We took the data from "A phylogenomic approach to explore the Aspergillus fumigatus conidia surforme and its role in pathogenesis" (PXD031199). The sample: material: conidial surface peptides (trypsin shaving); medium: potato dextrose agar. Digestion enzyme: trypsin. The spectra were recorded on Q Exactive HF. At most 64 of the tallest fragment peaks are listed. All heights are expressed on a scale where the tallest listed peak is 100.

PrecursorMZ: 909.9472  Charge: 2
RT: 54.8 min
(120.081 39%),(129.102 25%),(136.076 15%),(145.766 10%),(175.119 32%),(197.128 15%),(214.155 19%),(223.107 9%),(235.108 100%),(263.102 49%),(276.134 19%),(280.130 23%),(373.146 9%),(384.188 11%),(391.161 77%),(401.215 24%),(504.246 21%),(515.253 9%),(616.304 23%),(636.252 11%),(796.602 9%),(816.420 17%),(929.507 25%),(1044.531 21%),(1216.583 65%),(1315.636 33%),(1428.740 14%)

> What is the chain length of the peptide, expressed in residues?
16 amino acid residues.

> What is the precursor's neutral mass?
1817.880 Da. Working: subtract the proton mass 1.00728 from the m/z, then multiply by 2.

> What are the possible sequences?
DFQIVGDDLTVTNPER
Conf.: firm

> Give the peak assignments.
120.08 -> F immonium, 175.12 -> y1, 235.11 -> a2, 263.10 -> b2, 276.13 -> internal-FQ, 373.15 -> b3-H2O, 384.19 -> y3-NH3, 391.16 -> b3, 401.22 -> y3, 504.25 -> b4, 515.25 -> y4, 616.30 -> y5, 816.42 -> y7, 929.51 -> y8, 1044.53 -> y9, 1216.58 -> y11, 1315.64 -> y12, 1428.74 -> y13

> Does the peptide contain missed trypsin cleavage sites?
Zero.

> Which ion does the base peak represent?
The ion at m/z 235.108 is a2, corresponding to the first 2 residues (DF), charge 1+, minus CO.

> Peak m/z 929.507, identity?
Ion: y8. m/z: 929.507. Corresponds to the last 8 residues (LTVTNPER), charge 1+.

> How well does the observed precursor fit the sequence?
m/z calculated: 909.9471. Resulting error: +0.2 ppm.